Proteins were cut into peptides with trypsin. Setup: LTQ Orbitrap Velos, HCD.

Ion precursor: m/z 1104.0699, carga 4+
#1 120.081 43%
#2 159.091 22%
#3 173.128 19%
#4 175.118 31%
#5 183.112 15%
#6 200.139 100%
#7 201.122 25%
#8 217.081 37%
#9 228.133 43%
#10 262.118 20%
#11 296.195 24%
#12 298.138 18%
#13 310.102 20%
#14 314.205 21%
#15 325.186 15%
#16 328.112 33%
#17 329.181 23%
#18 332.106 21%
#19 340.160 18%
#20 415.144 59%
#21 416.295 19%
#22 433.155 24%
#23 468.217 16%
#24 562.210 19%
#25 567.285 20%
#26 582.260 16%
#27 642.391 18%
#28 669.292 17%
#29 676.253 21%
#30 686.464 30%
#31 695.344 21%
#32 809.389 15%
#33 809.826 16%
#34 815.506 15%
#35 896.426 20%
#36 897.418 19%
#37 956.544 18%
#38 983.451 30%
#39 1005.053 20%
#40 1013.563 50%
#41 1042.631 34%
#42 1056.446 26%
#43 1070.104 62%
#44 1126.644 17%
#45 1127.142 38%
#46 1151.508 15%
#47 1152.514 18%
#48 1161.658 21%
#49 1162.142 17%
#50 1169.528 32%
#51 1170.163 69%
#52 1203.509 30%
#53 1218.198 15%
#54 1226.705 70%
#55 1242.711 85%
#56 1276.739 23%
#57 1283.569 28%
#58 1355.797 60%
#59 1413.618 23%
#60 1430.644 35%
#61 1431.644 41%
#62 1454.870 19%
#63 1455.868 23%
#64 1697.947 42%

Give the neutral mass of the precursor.
First m/z − 1.00728, then × 4: 4412.250 Da.

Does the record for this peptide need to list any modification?
None.

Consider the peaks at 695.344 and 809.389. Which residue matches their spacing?
Gap: 114.045 | Match: asparagine (N) | Residue mass: 114.043

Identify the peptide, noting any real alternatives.
NLPGGQQNSSWNFSEDTVISILNTINEVIAENLEAAKKLR
Probability correct: 0.99

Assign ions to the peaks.
120.081 F immonium
159.091 W immonium
173.128 int(TV-CO)
175.118 y1
183.112 int(TV-H2O)
200.139 a2
201.122 int(TV)
217.081 int(SE)
228.133 b2
262.118 int(NF)
296.195 int(TVI-H2O)
314.205 int(TVI)
325.186 b3
329.181 int(LNT)
332.106 int(SED)
340.160 int(PGGQ)
416.295 y3
433.155 int(SEDT)
468.217 int(PGGQQ)
567.285 b6
582.260 int(PGGQQN)
686.464 y6
695.344 b7
809.389 b8
815.506 y7
896.426 b9
897.418 b9 13C
956.544 y17²⁺
983.451 b10
1005.053 y18-NH3²⁺
1013.563 y18²⁺
1042.631 y9
1070.104 y19²⁺
1126.644 y20²⁺
1127.142 y20²⁺ 13C
1151.508 b11-H2O
1152.514 b11-H2O 13C
1161.658 y21-NH3²⁺
1162.142 y21-NH3²⁺ 13C
1169.528 b11
1170.163 y21²⁺
1218.198 y22-NH3²⁺
1226.705 y22²⁺
1242.711 y11
1283.569 b12
1355.797 y12
1413.618 b13-NH3
1430.644 b13
1431.644 b13 13C
1454.870 y13
1455.868 y13 13C
1697.947 y15

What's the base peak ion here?
Peak at m/z 200.139, assigned a2: the first 2 residues (NL), charge 1+, minus CO.

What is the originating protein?
Catenin delta-1 (CTNND1, O60716), residues 758 to 797.